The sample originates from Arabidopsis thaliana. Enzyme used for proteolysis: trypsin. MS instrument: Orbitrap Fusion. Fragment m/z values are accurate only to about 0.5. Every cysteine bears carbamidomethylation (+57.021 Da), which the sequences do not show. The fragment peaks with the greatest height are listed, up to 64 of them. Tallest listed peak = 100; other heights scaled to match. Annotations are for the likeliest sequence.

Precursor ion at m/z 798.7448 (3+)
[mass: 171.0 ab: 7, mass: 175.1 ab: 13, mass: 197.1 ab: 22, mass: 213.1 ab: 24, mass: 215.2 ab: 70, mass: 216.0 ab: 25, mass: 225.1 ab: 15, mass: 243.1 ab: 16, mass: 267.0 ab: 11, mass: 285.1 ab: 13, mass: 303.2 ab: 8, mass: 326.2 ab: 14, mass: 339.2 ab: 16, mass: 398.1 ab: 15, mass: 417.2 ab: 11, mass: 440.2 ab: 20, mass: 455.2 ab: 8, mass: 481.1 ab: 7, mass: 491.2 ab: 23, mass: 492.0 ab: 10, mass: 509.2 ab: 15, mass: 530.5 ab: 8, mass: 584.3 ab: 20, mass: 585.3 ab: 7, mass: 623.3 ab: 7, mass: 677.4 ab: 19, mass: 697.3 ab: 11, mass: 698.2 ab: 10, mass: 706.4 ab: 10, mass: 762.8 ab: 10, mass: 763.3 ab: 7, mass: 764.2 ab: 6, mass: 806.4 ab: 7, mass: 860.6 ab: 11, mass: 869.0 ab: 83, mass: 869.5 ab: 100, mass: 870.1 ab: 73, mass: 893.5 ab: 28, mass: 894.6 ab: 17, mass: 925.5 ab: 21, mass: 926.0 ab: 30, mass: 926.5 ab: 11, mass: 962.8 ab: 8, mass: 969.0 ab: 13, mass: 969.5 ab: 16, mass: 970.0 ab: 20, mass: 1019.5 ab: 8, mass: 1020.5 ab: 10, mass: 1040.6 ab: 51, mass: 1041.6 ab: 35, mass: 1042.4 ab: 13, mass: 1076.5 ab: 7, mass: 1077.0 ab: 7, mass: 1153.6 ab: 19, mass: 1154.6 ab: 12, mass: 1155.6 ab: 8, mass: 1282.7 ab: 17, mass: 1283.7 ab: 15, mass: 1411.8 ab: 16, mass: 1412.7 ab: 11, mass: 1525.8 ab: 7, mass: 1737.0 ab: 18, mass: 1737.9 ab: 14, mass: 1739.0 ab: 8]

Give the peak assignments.
175.1 = y(1), 215.2 = a(2), 225.1 = b(2)-H2O, 243.1 = b(2), 303.2 = y(2), 339.2 = b(3)-H2O or y(5)^2, 417.2 = y(3), 440.2 = b(4)-H2O, 509.2 = y(12)^3, 677.4 = y(5), 697.3 = y(11)-H2O^2, 706.4 = y(11)^2, 762.8 = y(12)^2, 806.4 = y(6), 869.0 = y(14)^2, 893.5 = y(7), 894.6 = y(7) 13C, 925.5 = y(15)^2, 969.5 = y(16)^2, 1019.5 = y(17)^2, 1040.6 = y(8), 1041.6 = y(8) 13C, 1077.0 = y(18)^2, 1153.6 = y(9), 1154.6 = y(9) 13C, 1282.7 = y(10), 1283.7 = y(10) 13C, 1411.8 = y(11), 1412.7 = y(11) 13C, 1737.0 = y(14), 1737.9 = y(14) 13C

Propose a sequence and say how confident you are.
ELNTSLPDLEEIFSEFLNKR
Reliability: secure
Competing matches: none

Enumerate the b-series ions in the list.
b2.

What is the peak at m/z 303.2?
The m/z 303.2 peak is y(2), meaning the last 2 residues (KR), charge 1+.

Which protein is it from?
Srp40 C-terminal domain-containing protein (At5g57120, A0A178UMD7), residues 48 to 67; number of other genes with the same peptide: 1.